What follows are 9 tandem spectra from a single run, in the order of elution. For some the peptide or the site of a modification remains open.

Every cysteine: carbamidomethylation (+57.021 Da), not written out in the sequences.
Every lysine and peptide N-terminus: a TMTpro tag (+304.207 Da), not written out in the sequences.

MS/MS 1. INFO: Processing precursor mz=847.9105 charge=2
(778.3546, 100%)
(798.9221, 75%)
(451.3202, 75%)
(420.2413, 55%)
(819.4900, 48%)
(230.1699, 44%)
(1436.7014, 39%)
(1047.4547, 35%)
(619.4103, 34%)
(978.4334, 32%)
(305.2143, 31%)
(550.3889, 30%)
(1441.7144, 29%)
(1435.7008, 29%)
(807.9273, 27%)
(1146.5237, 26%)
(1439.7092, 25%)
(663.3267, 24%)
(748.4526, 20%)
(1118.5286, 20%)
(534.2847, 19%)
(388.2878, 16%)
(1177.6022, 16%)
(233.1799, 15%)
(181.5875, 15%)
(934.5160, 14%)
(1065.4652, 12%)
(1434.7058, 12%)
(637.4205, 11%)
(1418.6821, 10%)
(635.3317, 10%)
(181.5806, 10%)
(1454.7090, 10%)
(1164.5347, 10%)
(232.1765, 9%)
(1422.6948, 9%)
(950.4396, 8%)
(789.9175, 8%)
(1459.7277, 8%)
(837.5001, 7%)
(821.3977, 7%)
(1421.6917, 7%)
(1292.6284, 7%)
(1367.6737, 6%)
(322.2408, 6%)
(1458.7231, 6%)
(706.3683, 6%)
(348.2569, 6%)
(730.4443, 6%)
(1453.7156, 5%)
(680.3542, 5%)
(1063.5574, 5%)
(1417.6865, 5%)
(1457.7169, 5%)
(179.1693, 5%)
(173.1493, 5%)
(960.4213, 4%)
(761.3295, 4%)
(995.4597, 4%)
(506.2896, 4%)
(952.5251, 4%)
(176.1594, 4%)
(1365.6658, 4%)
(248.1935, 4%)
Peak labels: 451.3202 -> y_1 +K, 550.3889 -> y_2 +V, 420.2413 -> b_1 +D, 534.2847 -> b_2 +N, 663.3267 -> b_3 +E, 778.3546 -> b_4 +D, 978.4334 -> b_6 +AE, 619.4103 -> y_3-H3PO4, 748.4526 -> y_4-H3PO4, 819.4900 -> y_5-H3PO4, 934.5160 -> y_6-H3PO4, 1063.5574 -> y_7-H3PO4, 1177.6022 -> y_8-H3PO4, 761.3295 -> b_4-NH3, 960.4213 -> b_6-H2O, 1047.4547 -> b_7-H3PO4, 1146.5237 -> b_8-H3PO4, 506.2896 -> a_2, 635.3317 -> a_3, 950.4396 -> a_6, 798.9221 -> prec-H3PO4++, 305.2143 -> cleaved tag
Best candidate: DNEDAES[+79.9663]VK
Estimated confidence: 99%
Other candidates: none close
Elemental formula: C55[13C]14H114N13[15N]4O29P
Residues the ladder does not order: A5-E6

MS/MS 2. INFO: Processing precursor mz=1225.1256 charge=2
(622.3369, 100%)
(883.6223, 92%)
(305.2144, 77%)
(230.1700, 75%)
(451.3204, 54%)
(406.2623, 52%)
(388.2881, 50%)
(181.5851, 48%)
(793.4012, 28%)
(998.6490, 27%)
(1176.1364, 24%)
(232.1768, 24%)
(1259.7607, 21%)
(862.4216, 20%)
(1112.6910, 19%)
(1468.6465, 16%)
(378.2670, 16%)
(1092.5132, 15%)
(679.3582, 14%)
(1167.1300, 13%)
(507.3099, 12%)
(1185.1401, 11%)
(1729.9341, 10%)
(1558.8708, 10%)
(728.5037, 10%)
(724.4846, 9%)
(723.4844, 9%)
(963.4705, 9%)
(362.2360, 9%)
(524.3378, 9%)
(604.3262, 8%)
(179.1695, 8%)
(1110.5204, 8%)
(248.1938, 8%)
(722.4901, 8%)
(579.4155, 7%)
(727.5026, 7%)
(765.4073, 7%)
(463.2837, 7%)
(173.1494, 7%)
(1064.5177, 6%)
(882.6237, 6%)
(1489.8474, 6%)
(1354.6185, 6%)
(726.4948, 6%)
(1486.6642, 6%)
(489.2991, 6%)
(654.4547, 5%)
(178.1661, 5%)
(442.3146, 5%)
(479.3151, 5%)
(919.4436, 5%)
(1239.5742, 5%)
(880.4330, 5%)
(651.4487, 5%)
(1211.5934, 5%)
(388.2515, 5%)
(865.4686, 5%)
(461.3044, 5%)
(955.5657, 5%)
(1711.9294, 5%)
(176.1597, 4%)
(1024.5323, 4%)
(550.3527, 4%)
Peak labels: 451.3204 -> y_1 +K, 883.6223 -> y_2 +K, 998.6490 -> y_3 +D, 1112.6910 -> y_4 +N, 1259.7607 -> y_5 +F, 1489.8474 -> y_7 +TE, 406.2623 -> b_1 +T, 507.3099 -> b_2 +T, 622.3369 -> b_3 +D, 679.3582 -> b_4 +G, 793.4012 -> b_5 +N, 1558.8708 -> y_8-H3PO4, 1729.9341 -> y_10-H3PO4, 865.4686 -> y_10-H3PO4++, 489.2991 -> b_2-H2O, 604.3262 -> b_3-H2O, 862.4216 -> b_6-H3PO4, 963.4705 -> b_7-H3PO4, 1092.5132 -> b_8-H3PO4, 1239.5742 -> b_9-H3PO4, 1468.6465 -> b_11-H3PO4, 378.2670 -> a_1, 479.3151 -> a_2, 765.4073 -> a_5, 1176.1364 -> prec-H3PO4++, 305.2144 -> cleaved tag
Best candidate: TTDGNS[+79.9663]TEFNDKK
Estimated confidence: 60%
Other candidates: TTDGNST[+79.9663]EFNDKK (confidence 40%)
Protein's organism: Plasmodium falciparum

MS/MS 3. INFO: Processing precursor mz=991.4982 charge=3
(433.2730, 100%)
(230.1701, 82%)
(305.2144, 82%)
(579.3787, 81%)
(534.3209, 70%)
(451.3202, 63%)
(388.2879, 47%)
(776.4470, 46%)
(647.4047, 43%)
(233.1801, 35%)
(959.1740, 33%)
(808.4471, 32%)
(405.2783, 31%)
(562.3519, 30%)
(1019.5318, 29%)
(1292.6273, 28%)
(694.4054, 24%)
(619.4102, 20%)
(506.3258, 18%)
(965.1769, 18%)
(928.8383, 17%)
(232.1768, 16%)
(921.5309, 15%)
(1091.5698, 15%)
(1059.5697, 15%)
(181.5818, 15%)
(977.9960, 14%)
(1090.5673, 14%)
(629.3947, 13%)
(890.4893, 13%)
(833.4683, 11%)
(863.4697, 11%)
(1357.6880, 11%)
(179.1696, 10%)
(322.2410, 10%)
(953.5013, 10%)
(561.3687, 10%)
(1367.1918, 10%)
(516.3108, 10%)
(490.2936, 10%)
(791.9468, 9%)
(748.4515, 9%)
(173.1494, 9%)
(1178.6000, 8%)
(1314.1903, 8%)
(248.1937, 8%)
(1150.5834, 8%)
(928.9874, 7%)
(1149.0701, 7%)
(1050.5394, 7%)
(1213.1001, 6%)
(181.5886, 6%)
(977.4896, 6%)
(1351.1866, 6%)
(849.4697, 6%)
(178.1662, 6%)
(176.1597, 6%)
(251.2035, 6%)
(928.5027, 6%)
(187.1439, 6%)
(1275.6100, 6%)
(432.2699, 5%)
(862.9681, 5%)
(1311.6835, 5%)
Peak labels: 451.3202 -> y_1 +K, 579.3787 -> y_2 +Q, 694.4054 -> y_3 +D, 808.4471 -> y_4 +N, 921.5309 -> y_5 +I, 977.4896 -> y_11++, 433.2730 -> b_1 +Q, 534.3209 -> b_2 +T, 647.4047 -> b_3 +I, 776.4470 -> b_4 +E, 833.4683 -> b_5 +G, 890.4893 -> b_6 +G, 1019.5318 -> b_7 +E, 1090.5673 -> b_8 +A, 1292.6273 -> b_10 +SD, 862.9681 -> b_11++ +K, 561.3687 -> y_2-H2O, 562.3519 -> y_2-NH3, 1150.5834 -> y_7-H3PO4, 791.9468 -> y_8-H3PO4++, 928.5027 -> y_11-H3PO4++, 516.3108 -> b_2-H2O, 629.3947 -> b_3-H2O, 1275.6100 -> b_10-NH3, 405.2783 -> a_1, 506.3258 -> a_2, 619.4102 -> a_3, 748.4515 -> a_4, 305.2144 -> cleaved tag, 977.9960 -> y_11++ isotope, 1091.5698 -> b_8 isotope
Best candidate: QTIEGGEASDKCS[+79.9663]INDQK
Estimated confidence: 99%
Other candidates: none close
Elemental formula: C102[13C]21H206N27[15N]6O46PS
Protein's organism: Plasmodium falciparum
Residues the ladder does not order: S9-D10, C12-S13

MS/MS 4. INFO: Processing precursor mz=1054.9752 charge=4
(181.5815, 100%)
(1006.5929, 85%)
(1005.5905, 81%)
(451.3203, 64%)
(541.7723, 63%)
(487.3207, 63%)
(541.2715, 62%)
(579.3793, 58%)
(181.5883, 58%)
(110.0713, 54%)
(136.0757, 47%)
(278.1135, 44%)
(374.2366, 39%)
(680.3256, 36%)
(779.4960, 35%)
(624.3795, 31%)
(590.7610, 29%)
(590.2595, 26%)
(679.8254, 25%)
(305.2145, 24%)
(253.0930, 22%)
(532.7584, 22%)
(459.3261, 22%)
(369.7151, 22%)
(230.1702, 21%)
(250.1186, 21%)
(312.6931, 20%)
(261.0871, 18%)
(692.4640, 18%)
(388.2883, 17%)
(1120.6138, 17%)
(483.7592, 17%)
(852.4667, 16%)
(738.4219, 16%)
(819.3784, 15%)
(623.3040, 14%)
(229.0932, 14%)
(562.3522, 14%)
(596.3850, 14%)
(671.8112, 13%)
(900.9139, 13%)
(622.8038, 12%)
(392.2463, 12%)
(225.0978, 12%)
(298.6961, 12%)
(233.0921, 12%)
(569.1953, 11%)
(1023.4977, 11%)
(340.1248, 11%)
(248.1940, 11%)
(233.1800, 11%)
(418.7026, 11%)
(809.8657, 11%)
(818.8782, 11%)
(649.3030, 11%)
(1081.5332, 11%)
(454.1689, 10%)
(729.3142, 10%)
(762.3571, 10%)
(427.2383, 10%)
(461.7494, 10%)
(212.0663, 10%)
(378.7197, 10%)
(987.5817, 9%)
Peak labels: 451.3203 -> y_1 +K, 579.3793 -> y_2 +Q, 692.4640 -> y_3 +I, 779.4960 -> y_4 +S, 1005.5905 -> y_6 +PE, 1120.6138 -> y_7 +D, 418.7026 -> b_4++, 590.2595 -> b_7++ +NND, 562.3522 -> y_2-NH3, 987.5817 -> y_6-H2O, 487.3207 -> b_2-H3PO4, 624.3795 -> b_3-H3PO4, 312.6931 -> b_3-H3PO4++, 738.4219 -> b_4-H3PO4, 819.3784 -> b_4-NH3, 369.7151 -> b_4-H3PO4++, 852.4667 -> b_5-H3PO4, 483.7592 -> b_6-H3PO4++, 1081.5332 -> b_7-H3PO4, 541.2715 -> b_7-H3PO4++, 622.8038 -> b_8-H3PO4++, 679.8254 -> b_9-H3PO4++, 225.0978 -> internal-SH, 229.0932 -> internal-NN, 250.1186 -> internal-YN-CO, 253.0930 -> internal-HD, 278.1135 -> internal-YN, 340.1248 -> internal-SHD, 454.1689 -> internal-DNSH, 110.0713 -> Imm-H, 136.0757 -> Imm-Y, 305.2145 -> cleaved tag, 541.7723 -> b_7-H3PO4++ isotope, 590.7610 -> b_7++ isotope, 623.3040 -> b_8-H3PO4++ isotope, 680.3256 -> b_9-H3PO4++ isotope, 1006.5929 -> y_6 isotope
Best candidate: S[+79.9663]IHNNNDYNYNYNYNNELDNSHDPESIQK
Estimated confidence: 99%
Other candidates: none close
Elemental formula: C165[13C]14H261N46[15N]4O66P
Protein's organism: Plasmodium falciparum
Residues the ladder does not order: S1-N4, N5-D7, Y8-H22, P24-E25

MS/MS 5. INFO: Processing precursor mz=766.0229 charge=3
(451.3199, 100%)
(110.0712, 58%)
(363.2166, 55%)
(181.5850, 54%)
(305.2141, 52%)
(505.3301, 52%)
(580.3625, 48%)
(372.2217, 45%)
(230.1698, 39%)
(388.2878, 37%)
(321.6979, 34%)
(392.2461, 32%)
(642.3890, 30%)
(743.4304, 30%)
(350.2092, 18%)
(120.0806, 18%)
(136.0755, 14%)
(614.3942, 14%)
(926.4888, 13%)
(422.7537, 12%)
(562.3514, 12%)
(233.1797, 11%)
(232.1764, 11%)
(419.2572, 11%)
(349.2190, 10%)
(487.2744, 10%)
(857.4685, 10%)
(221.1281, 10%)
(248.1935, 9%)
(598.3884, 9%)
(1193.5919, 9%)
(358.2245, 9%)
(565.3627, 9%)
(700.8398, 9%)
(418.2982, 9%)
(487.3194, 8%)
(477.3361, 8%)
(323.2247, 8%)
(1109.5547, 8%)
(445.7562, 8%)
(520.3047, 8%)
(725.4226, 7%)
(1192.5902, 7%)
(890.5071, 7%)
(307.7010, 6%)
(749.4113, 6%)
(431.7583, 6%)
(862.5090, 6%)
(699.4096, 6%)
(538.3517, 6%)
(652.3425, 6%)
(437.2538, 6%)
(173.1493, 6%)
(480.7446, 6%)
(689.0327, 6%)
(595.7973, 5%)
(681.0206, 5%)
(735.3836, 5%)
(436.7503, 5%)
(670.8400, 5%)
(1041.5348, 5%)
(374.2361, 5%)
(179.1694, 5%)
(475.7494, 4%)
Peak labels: 451.3199 -> y_1 +K, 580.3625 -> y_2 +E, 743.4304 -> y_3 +Y, 857.4685 -> y_4 +N, 392.2461 -> b_1 +S, 505.3301 -> b_2 +L, 642.3890 -> b_3 +H, 321.6979 -> b_3++, 562.3514 -> y_2-H2O, 926.4888 -> y_5-H3PO4, 487.3194 -> b_2-H2O, 725.4226 -> b_4-H3PO4, 363.2166 -> b_4-H3PO4++, 436.7503 -> b_5-H3PO4++, 487.2744 -> b_6-H3PO4++, 477.3361 -> a_2, 614.3942 -> a_3, 110.0712 -> Imm-H, 120.0806 -> Imm-F, 136.0755 -> Imm-Y, 305.2141 -> cleaved tag
Best candidate: SLHT[+79.9663]FTSNS[+79.9663]NYEK
Estimated confidence: 85%
Other candidates: SLHT[+79.9663]FTS[+79.9663]NSNYEK (confidence 10%)
Elemental formula: C82[13C]14H150N20[15N]4O36P2
Protein's organism: Plasmodium falciparum
Residues the ladder does not order: T4-S9

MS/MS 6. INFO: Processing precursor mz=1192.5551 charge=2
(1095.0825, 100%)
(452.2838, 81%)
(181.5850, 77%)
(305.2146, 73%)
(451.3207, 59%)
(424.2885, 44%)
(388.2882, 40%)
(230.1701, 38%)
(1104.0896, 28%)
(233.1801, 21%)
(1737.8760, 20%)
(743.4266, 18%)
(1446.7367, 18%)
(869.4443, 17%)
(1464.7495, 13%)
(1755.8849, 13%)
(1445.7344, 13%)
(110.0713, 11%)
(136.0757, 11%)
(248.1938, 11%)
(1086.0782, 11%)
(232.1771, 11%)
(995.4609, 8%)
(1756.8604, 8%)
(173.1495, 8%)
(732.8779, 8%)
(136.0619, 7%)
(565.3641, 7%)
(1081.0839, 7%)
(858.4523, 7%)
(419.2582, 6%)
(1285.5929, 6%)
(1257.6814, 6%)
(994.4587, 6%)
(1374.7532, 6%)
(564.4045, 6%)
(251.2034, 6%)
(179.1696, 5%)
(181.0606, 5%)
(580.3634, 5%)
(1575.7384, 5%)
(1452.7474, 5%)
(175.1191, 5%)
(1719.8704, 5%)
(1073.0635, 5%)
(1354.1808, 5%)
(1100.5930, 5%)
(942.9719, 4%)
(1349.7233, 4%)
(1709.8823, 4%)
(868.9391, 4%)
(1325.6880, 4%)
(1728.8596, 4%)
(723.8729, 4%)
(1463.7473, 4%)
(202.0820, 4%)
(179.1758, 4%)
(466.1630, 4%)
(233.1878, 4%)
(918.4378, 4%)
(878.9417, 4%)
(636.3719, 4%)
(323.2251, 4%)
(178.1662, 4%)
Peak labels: 451.3207 -> y_1 +K, 580.3634 -> y_2 +E, 743.4266 -> y_3 +Y, 858.4523 -> y_4 +D, 452.2838 -> b_1 +F, 636.3719 -> b_3 +PS, 424.2885 -> a_1, 136.0757 -> Imm-Y, 305.2146 -> cleaved tag
Best candidate: FPST[+79.9663]GSS[+79.9663]RLEDYEK
Estimated confidence: 55%
Other candidates: FPST[+79.9663]GS[+79.9663]SRLEDYEK (confidence 15%); FPSTGS[+79.9663]S[+79.9663]RLEDYEK (confidence 10%); FPS[+79.9663]TGSS[+79.9663]RLEDYEK (confidence 10%)
Protein's organism: Plasmodium falciparum

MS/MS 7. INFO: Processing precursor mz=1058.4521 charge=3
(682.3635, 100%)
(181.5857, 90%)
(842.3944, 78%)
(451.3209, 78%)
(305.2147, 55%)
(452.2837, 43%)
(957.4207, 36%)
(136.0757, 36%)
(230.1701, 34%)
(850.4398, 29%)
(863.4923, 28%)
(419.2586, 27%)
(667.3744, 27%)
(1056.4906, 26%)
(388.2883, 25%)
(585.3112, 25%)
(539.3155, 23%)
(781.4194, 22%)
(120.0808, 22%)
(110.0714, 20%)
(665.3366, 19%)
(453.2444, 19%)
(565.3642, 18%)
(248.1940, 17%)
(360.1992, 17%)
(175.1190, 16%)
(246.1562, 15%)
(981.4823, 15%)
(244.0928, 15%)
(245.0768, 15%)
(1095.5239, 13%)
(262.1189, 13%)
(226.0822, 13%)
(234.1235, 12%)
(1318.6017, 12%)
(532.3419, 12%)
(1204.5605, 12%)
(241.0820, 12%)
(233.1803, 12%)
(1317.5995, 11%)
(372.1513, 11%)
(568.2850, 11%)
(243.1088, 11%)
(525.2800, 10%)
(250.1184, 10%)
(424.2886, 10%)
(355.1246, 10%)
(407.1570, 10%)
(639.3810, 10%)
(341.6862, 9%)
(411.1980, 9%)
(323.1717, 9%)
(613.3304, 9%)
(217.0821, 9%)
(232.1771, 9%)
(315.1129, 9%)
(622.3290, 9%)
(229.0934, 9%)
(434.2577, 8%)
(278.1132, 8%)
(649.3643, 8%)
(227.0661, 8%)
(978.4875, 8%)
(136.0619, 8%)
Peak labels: 175.1190 -> y_1 +R, 246.1562 -> y_2 +A, 360.1992 -> y_3 +N, 585.3112 -> y_5 +PQ, 682.3635 -> y_6 +P, 341.6862 -> y_6++, 842.3944 -> y_7 +C, 957.4207 -> y_8 +D, 1056.4906 -> y_9 +V, 1317.5995 -> y_11 +NF, 452.2837 -> b_1 +F, 539.3155 -> b_2 +S, 667.3744 -> b_3 +Q, 781.4194 -> b_4 +N, 568.2850 -> y_5-NH3, 665.3366 -> y_6-NH3, 649.3643 -> b_3-H2O, 850.4398 -> b_5-H3PO4, 981.4823 -> b_6-H3PO4, 1095.5239 -> b_7-H3PO4, 424.2886 -> a_1, 639.3810 -> a_3, 226.0822 -> internal-EN-H2O, 234.1235 -> internal-NF-CO, 243.1088 -> internal-QN, 244.0928 -> internal-EN, 250.1184 -> internal-NY-CO, 262.1189 -> internal-NF, 278.1132 -> internal-NY, 323.1717 -> internal-PPQ, 372.1513 -> internal-NQE, 407.1570 -> internal-ENY, 411.1980 -> internal-PQNA, 120.0808 -> Imm-F, 136.0757 -> Imm-Y, 305.2147 -> cleaved tag, 1318.6017 -> y_11 isotope
Best candidate: FSQNS[+79.9663]MNQENYENFVDCPPQNAR
Estimated confidence: 99%
Other candidates: none close
Elemental formula: C124[13C]7H195N36[15N]2O48PS2
Protein's organism: Plasmodium falciparum
Residues the ladder does not order: S5-E12, N13-F14, P19-Q20

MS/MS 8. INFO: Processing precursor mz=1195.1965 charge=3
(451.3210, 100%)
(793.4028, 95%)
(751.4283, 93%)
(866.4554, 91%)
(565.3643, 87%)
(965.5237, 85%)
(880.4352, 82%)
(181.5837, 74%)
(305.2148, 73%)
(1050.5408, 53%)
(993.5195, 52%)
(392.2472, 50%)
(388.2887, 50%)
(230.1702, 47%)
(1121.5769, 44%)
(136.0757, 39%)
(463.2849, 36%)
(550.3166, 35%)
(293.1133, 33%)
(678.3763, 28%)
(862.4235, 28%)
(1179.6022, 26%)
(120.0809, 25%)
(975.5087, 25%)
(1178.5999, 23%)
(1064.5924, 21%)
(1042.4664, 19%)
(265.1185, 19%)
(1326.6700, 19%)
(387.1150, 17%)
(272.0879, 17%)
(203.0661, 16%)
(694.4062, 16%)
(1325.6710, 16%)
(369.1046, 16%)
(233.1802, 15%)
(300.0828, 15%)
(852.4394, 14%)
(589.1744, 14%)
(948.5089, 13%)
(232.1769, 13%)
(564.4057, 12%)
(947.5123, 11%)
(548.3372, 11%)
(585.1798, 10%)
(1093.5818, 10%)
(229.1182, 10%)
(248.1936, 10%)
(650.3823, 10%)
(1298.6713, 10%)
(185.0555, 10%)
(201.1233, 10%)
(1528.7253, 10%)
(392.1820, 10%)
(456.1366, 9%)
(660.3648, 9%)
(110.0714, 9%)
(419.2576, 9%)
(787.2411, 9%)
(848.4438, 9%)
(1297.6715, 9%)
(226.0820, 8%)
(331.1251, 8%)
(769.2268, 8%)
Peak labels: 451.3210 -> y_1 +K, 565.3643 -> y_2 +N, 694.4062 -> y_3 +E, 751.4283 -> y_4 +G, 866.4554 -> y_5 +D, 965.5237 -> y_6 +V, 1064.5924 -> y_7 +V, 392.2472 -> b_1 +S, 463.2849 -> b_2 +A, 550.3166 -> b_3 +S, 678.3763 -> b_4 +Q, 793.4028 -> b_5 +D, 880.4352 -> b_6 +S, 993.5195 -> b_7 +L, 1050.5408 -> b_8 +G, 1121.5769 -> b_9 +A, 1178.5999 -> b_10 +G, 1325.6710 -> b_11 +F, 548.3372 -> y_2-NH3, 848.4438 -> y_5-H2O, 947.5123 -> y_6-H2O, 660.3648 -> b_4-H2O, 862.4235 -> b_6-H2O, 975.5087 -> b_7-H2O, 650.3823 -> a_4, 852.4394 -> a_6, 1093.5818 -> a_9, 1297.6715 -> a_11, 185.0555 -> internal-DS-H2O, 201.1233 -> internal-SL, 203.0661 -> internal-DS, 229.1182 -> internal-EV, 265.1185 -> internal-EY-CO, 293.1133 -> internal-EY, 331.1251 -> internal-SQD, 392.1820 -> internal-YEV, 120.0809 -> Imm-F, 136.0757 -> Imm-Y, 305.2148 -> cleaved tag, 948.5089 -> y_6-H2O isotope, 1179.6022 -> b_10 isotope, 1298.6713 -> a_11 isotope, 1326.6700 -> b_11 isotope
Best candidate: SASQDSLGAGFSDSDSDS[+79.9663]EYEVVDGENK
Estimated confidence: 30%
Other candidates: SASQDSLGAGFSDS[+79.9663]DSDSEYEVVDGENK (confidence 25%); SASQDSLGAGFSDSDS[+79.9663]DSEYEVVDGENK (confidence 25%); SASQDSLGAGFS[+79.9663]DSDSDSEYEVVDGENK (confidence 15%)
Protein's organism: Plasmodium falciparum

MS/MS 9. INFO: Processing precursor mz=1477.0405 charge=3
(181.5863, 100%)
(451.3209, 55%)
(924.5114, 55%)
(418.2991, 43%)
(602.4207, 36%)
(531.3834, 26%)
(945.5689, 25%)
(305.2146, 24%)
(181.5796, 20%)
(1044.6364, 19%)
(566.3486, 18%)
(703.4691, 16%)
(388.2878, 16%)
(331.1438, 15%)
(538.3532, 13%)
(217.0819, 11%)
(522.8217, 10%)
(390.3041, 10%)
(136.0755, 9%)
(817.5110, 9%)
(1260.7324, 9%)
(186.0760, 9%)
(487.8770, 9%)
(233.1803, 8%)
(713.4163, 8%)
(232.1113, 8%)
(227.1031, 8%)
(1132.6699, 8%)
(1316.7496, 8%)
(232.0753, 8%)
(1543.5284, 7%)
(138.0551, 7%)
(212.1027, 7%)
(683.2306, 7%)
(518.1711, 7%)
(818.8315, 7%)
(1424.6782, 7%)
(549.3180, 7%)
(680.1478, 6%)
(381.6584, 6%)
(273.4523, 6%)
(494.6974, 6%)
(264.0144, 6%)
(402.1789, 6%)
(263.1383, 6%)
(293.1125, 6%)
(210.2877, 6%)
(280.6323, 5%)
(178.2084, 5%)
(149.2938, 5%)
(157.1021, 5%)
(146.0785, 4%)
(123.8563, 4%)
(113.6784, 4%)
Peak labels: 451.3209 -> y_1 +K, 566.3486 -> y_2 +D, 713.4163 -> y_3 +F, 924.5114 -> y_5 +PN, 418.2991 -> b_1 +L, 531.3834 -> b_2 +L, 602.4207 -> b_3 +A, 703.4691 -> b_4 +T, 817.5110 -> b_5 +N, 945.5689 -> b_6 +Q, 1044.6364 -> b_7 +V, 1316.7496 -> b_11, 549.3180 -> y_2-NH3, 390.3041 -> a_1, 212.1027 -> internal-PN, 217.0819 -> internal-SE, 232.0753 -> internal-AC, 263.1383 -> internal-VY, 331.1438 -> internal-ACV, 402.1789 -> internal-ACVA, 136.0755 -> Imm-Y, 305.2146 -> cleaved tag
Best candidate: LLATNQVSGAGLASEEDGVVYACVAQGEES[+79.9663]DPNFDK
Estimated confidence: 60%
Other candidates: LLATNQVSGAGLAS[+79.9663]EEDGVVYACVAQGEESDPNFDK (confidence 20%); LLATNQVSGAGLASEEDGVVY[+79.9663]ACVAQGEESDPNFDK (confidence 5%)
Protein's organism: Plasmodium falciparum

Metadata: The biological material was derived from Plasmodium falciparum 3D7. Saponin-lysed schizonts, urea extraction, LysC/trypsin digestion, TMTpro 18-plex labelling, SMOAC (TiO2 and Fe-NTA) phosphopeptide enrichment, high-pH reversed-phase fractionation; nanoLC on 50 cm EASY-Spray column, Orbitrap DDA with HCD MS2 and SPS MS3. Conditions of this sample: strain: 3D7; material: schizonts; treatment: compound 2 for 2 h then washout for 15 min; extract: phosphopeptides (SMOAC TiO2 and Fe-NTA), high pH reversed-phase fraction; tmt mix: PKG-GFP control, pkg T695A and pkg T695E lines (rapamycin treated), 3 biological x 2 technical replicates; fraction: 4. Digested with trypsin. Recorded with HCD fragmentation (instrument: Orbitrap Eclipse).